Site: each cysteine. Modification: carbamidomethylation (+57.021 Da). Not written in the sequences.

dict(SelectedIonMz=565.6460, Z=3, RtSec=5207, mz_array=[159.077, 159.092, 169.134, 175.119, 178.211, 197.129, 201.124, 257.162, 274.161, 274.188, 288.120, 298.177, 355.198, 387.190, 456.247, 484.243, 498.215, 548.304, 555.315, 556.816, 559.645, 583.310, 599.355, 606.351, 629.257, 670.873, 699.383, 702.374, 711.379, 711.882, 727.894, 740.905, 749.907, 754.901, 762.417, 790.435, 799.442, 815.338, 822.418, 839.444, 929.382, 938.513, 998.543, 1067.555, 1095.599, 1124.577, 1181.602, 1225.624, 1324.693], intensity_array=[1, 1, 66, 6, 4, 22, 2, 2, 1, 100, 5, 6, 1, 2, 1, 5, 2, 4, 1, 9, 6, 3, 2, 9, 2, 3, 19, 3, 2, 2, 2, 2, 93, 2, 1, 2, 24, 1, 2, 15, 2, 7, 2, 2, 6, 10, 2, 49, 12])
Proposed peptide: PVTGEVPPRYPLDVR (confidence 0.99)
Mods: none; Molecular formula: C77H123N21O22; Bond coverage: 10 of 14
Fragment assignments: {"y1": 175.119, "y2": 274.188, "y5": 599.355, "y6": 762.417, "y9^2": 556.816, "y10^2": 606.351, "y11^2": 670.873, "y12^2": 699.383, "y13^2": 749.907, "y14^2": 799.442, "b2": 197.129, "b3": 298.177, "b4": 355.198, "b5": 484.243, "b6": 583.310, "b13^2": 711.379, "y2-NH3": 257.162, "y8-NH3": 998.543, "y9-NH3": 1095.599, "y9-NH3^2": 548.304, "y13-H2O^2": 740.905, "y14-H2O^2": 790.435, "b13-H2O^2": 702.374, "a2": 169.134, "a5": 456.247, "a6": 555.315, "p-H2O^3": 559.645, "TG internal": 159.077, "VT internal": 201.124, "TGE internal": 288.120, "VTGE internal": 387.190, "b13^2+i": 711.882}

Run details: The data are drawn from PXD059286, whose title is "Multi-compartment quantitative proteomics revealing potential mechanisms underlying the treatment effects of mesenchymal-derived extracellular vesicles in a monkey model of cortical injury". Species sampled: Macaca mulatta. The proteins had been digested by trypsin. Spectra were recorded on Orbitrap Fusion Lumos using HCD fragmentation.